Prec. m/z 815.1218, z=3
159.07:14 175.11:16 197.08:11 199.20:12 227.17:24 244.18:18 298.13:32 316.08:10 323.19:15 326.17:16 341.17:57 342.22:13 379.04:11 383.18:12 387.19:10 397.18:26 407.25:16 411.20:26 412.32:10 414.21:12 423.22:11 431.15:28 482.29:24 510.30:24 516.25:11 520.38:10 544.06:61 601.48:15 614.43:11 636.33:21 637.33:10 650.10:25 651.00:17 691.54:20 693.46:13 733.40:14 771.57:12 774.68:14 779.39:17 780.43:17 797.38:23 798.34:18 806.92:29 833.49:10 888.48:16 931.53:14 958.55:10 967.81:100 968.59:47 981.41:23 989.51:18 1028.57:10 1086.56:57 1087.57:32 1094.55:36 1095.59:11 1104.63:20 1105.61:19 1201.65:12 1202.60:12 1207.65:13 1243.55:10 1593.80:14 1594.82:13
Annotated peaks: {"244.18": "y2", "341.17": "y3", "779.39": "y7", "1104.63": "y10", "1201.65": "y11", "601.48": "y11 2+", "650.10": "y12 2+", "693.46": "y13 2+", "806.92": "y15 2+", "967.81": "y18 2+", "197.08": "b2", "326.17": "b3", "397.18": "b4", "510.30": "b5", "227.17": "y2-NH3", "323.19": "y3-H2O", "989.51": "y9-H2O", "1593.80": "y15-H2O", "797.38": "y15-H2O 2+", "958.55": "y18-H2O 2+", "298.13": "a3", "482.29": "a5", "1594.82": "y15-H2O 13C"}
Proposed sequence: VPEAIPPKPESPPPEVPEVLPPK (very high)
Mods: none; Formula: C115H183N25O33; Mass error: +1.0 ppm; Explained intensity: 43%; Bonds covered: 12 of 22; From protein: Isoform 12 of Titin (TTN, Q8WZ42-12); Protein's organism: Homo sapiens; Order not fixed by the main ion series: V1-P2, P6-K8, P9-E10, P14-V16, P17-L20, P22-K23

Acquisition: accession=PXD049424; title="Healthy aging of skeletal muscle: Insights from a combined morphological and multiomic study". organism=Homo sapiens. Experimental condition: material: skeletal muscle biopsy; clinical group: healthy (no neuromuscular disorder); extract: whole tissue protein lysate, tryptic digest. The enzyme used for digestion was trypsin. Data were collected with HCD fragmentation on Orbitrap Fusion Lumos. Fragment m/z values are accurate only to about 0.5.